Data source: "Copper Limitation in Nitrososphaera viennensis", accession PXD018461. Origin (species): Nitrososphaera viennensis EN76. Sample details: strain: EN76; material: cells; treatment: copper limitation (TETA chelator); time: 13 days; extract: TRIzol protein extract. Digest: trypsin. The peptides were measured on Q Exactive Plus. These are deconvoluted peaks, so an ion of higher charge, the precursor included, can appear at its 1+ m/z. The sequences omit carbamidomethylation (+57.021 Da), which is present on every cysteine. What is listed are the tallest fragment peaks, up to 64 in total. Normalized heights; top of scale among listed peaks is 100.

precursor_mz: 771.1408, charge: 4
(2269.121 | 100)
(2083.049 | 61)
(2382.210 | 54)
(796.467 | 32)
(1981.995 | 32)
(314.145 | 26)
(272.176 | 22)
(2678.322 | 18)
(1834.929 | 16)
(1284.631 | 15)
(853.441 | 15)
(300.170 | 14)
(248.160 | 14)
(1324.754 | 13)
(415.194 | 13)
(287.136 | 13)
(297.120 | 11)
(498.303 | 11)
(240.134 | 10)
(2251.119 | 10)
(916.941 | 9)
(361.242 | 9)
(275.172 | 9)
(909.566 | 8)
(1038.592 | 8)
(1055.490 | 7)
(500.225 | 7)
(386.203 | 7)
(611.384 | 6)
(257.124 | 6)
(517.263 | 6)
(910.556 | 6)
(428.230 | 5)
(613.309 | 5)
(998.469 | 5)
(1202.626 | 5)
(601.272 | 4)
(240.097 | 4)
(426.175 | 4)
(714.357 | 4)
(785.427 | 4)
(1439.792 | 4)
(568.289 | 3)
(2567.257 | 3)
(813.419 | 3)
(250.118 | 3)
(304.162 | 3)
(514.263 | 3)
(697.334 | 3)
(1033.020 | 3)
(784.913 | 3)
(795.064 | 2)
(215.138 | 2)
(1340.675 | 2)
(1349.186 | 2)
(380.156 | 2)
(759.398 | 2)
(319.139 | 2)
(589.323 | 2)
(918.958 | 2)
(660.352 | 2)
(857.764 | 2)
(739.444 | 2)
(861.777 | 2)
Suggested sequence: VTGQQWLWTFEHEDGTKEIGQLHLTK [99%]
Mods: none
Formula: C140H209N37O42
Theoretical neutral mass: 3080.5356 Da
Share of listed intensity explained: 81%
Protein: Putative heme-copper oxidase subunit II (coxB, A0A060HPG5)
Species: Nitrososphaera viennensis
Neutral mass: 3080.534 Da
Order not shown by the fragments: V1-Q4, G15-K17, E18-I19, T25-K26
Ion assignments: 215.14 [int LT], 240.13 [b3-18], 248.16 [y2], 257.12 [int QQ], 272.18 [int WL-28], 287.14 [int TGQ], 300.17 [int WL], 314.15 [int GQQ], 361.24 [y3], 386.20 [b4], 415.19 [int TGQQ], 428.23 [int QWL], 498.30 [y4], 500.23 [int GQQW], 514.26 [b5], 611.38 [y5], 739.44 [y6], 784.91 [y14^2+], 785.43 [a7], 796.47 [y7], 813.42 [b7], 853.44 [y15^2+], 1033.02 [y18-18^2+], 1038.59 [y9], 1284.63 [y21^2+], 1324.75 [y12], 1439.79 [y13], 1834.93 [y16], 1982.00 [y17], 2083.05 [y18], 2251.12 [y19-18], 2269.12 [y19], 2382.21 [y20], 2678.32 [y22-18]